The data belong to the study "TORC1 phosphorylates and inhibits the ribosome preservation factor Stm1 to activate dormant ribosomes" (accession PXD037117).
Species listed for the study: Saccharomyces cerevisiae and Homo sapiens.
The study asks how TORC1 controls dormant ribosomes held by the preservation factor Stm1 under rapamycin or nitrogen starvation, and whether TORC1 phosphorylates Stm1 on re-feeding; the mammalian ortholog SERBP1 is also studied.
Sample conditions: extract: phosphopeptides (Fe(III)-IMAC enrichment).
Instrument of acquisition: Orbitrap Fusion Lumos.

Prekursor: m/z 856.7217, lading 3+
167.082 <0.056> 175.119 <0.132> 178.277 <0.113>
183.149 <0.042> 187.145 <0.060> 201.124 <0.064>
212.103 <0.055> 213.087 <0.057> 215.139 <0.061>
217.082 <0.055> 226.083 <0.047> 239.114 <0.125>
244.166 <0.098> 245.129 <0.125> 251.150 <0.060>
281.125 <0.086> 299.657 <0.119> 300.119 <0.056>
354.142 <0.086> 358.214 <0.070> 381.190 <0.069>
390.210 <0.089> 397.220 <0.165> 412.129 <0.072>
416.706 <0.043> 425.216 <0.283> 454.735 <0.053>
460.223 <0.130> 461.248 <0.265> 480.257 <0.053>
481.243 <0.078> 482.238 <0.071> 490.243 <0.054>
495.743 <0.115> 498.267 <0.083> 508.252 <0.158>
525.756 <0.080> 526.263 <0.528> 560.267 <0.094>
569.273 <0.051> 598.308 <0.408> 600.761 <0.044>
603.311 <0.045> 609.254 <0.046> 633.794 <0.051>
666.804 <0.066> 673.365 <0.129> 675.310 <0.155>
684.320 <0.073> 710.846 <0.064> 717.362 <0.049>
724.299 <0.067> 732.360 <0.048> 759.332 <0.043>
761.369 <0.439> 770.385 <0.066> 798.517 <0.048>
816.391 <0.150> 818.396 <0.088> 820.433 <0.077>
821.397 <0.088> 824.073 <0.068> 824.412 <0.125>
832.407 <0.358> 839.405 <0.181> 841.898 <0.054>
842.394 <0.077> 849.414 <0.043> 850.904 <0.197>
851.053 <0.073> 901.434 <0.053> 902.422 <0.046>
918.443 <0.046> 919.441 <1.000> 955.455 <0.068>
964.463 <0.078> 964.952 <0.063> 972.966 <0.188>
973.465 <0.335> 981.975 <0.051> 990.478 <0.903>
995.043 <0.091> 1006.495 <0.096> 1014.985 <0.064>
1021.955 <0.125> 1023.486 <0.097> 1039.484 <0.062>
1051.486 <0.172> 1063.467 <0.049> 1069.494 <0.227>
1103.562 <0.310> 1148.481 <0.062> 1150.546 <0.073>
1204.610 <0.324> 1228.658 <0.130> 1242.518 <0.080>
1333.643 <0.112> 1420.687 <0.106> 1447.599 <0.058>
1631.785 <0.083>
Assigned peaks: y1 175.119, int(TL-CO) 187.145, int(SL) 201.124, int(PN) 212.103, int(TL) 215.139, int(SE) 217.082, int(HT) 239.114, int(PF) 245.129, int(LH) 251.150, y5^2 299.657, y6^2 381.190, y3 390.210, a4 397.220, int(PFS[+79.9663]) 412.129, y7^2 416.706, b4 425.216, y8^2 460.223, y4 461.248, y9^2 495.743, a5 498.267, b5-H2O 508.252, b10-H3PO4^2 525.756, b5 526.263, b11-H3PO4^2 569.273, y5 598.308, b11-H2O^2 609.254, b12-H3PO4^2 633.794, b13-H3PO4^2 684.320, y13^2 710.846, b13-H2O^2 724.299, y6 761.369, b7 770.385, y15^2 816.391, precursor-H3PO4^3 824.073, precursor-H3PO4^3 13C 824.412, y7 832.407, b8-H3PO4 839.405, y16-H3PO4^2 850.904, precursor-NH3^3 851.053, y8-H2O 901.434, y8-NH3 902.422, y8 919.441, y18-H3PO4^2 972.966, y18-H3PO4^2 13C 973.465, y9 990.478, y18^2 1021.955, y19-H3PO4^2 1023.486, y19-H2O^2 1063.467, y10 1103.562, b10 1148.481, y11 1204.610, y12 1333.643, y13 1420.687, b13-H2O 1447.599, y15 1631.785
Candidate: SSLHTPFS[+79.9663]PNSETLASAYHANTR
How sure: 99%
Could also be: none in contention
Mods: phosphorylation on S8; Chemical formula: C107H163N32O40P; Explained intensity: 73%